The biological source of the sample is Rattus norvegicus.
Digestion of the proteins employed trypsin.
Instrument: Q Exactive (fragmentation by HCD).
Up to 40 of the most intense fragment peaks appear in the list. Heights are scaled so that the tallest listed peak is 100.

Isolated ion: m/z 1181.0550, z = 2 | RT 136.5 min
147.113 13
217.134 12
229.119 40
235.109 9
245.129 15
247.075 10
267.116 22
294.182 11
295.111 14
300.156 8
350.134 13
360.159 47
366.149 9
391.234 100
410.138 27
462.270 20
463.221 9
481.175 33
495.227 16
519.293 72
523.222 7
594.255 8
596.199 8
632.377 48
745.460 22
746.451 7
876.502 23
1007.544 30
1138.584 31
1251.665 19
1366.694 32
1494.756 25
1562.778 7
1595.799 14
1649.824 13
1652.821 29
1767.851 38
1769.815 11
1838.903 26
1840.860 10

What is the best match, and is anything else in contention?
IDMYADGTQDLMMMIIGAPFK
P(correct): 0.99

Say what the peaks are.
y1 (147.113); int PF-CO (217.134); b2 (229.119); int YA (235.109); int PF (245.129); int DM (247.075); int MY-CO (267.116); y2 (294.182); int MY (295.111); int YAD (350.134); b3 (360.159); int MYA (366.149); y3 (391.234); int DMY (410.138); y4 (462.270); int DMYA (481.175); a4 (495.227); y5 (519.293); b4 (523.222); b5 (594.255); y6 (632.377); y7 (745.460); y8 (876.502); y9 (1007.544); y10 (1138.584); y11 (1251.665); y12 (1366.694); y13 (1494.756); y14 (1595.799); y15 (1652.821); y16 (1767.851)

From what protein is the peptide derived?
Glutathione S-transferase alpha-4 (Gsta4, P14942), residues 92 to 112 (not unique: other genes encoding it, 1).

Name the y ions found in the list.
y1, y2, y3, y4, y5, y6, y7, y8, y9, y10, y11, y12, y13, y14, y15 and y16.

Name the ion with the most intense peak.
mz=391.234; ion=y3; description=the last 3 residues (PFK), charge 1+

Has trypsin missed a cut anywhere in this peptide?
Missed cleavages: none.